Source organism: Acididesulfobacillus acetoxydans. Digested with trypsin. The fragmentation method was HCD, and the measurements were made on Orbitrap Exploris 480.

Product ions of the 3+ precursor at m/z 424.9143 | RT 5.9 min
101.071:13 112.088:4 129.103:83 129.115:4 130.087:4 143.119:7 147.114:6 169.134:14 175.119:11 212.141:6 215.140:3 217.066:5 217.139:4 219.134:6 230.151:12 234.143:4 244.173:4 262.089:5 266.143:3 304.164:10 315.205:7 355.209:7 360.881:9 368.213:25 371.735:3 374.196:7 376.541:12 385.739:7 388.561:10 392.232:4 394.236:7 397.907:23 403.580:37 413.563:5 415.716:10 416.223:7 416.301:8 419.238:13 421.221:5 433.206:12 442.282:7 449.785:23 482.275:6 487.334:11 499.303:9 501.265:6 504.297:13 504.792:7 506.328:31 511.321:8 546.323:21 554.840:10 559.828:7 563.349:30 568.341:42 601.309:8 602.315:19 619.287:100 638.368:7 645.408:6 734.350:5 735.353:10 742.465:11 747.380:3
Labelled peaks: {"147.114": "y1 +K", "416.301": "y3 +IR", "487.334": "y4 +A", "244.173": "y4 2+", "645.408": "y6 +SA", "742.465": "y7 +P", "371.735": "y7 2+", "449.785": "y8 2+ +R", "506.328": "y9 2+ +I", "563.349": "y10 2+ +N", "262.089": "b2 +M(ox)N", "266.143": "b4 2+ +IR", "129.103": "y1-H2O", "130.087": "y1-NH3", "554.840": "y10-NH3 2+", "403.580": "parent-CH4SO 3+", "419.238": "parent-NH3 3+", "112.088": "immonium R-NH3", "129.115": "immonium R"}
Interpretation: M(ox)NIRPSAAIRK
Probability correct: 0.99
Modified residues: oxidation on M1 | Chemical formula: C53H97N19O15S | Precursor mass error: +6.2 ppm | Intensity explained: 36% | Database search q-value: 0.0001 | From protein: Antitoxin (DEACI_1997, A0A8S0WZZ1) | Position in protein: 2-12 | Order not shown by the fragments: S6-A7, I9-R10